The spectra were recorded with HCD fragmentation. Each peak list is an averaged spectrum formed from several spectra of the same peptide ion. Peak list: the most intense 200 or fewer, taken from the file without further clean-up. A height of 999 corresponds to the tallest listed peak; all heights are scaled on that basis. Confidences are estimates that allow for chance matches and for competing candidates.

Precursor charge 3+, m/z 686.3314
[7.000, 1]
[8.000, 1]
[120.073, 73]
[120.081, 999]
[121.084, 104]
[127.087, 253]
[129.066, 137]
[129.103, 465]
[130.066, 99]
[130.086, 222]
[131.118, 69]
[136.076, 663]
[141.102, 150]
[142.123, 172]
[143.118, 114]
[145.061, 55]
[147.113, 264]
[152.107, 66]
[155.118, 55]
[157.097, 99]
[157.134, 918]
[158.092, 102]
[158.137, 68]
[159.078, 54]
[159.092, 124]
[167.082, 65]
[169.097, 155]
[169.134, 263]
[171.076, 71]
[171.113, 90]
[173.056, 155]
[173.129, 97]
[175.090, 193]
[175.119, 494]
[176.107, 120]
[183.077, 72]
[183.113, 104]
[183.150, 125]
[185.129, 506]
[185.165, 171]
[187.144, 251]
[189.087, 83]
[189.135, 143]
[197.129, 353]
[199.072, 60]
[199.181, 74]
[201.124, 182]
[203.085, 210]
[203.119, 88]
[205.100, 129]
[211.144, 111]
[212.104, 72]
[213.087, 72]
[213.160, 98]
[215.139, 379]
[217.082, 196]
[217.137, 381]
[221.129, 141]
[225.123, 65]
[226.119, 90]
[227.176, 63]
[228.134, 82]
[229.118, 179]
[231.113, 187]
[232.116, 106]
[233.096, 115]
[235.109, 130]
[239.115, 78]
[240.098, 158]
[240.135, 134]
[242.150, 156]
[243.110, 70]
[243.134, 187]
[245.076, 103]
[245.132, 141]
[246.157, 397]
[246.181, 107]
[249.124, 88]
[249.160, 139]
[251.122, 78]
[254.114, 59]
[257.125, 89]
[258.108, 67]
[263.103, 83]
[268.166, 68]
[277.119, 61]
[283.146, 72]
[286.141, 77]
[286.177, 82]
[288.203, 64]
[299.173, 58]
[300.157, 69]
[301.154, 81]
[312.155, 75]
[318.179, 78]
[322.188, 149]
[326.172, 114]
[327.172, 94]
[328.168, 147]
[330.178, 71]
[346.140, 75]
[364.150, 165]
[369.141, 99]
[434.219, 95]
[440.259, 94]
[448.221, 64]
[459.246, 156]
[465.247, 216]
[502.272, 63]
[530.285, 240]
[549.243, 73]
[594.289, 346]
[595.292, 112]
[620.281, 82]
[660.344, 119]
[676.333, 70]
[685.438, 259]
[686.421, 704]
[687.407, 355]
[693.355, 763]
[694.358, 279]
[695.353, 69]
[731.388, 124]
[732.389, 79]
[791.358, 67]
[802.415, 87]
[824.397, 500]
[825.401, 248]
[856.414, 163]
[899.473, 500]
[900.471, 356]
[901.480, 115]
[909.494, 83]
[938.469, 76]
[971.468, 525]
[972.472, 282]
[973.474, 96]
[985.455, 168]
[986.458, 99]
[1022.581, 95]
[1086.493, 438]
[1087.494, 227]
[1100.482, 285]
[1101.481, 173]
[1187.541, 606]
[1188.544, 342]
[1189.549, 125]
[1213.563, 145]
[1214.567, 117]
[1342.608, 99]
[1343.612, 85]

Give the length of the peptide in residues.
The peptide is 16 residues long.

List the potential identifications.
1. ITMLQQEIDEYYAHFR [0.99]

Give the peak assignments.
120.081  immonium F
121.084  immonium F M+1
136.076  immonium Y
158.092  y1-NH3
175.119  y1
187.144  a2
197.129  b2-H2O
215.139  b2
322.188  y2
328.168  b3-H2O
530.285  y4
791.358  y12-NH3(2+)
856.414  y6
985.455  y7
986.458  y7 M+1
1100.482  y8
1101.481  y8 M+1
1213.563  y9
1214.567  y9 M+1
1342.608  y10
1343.612  y10 M+1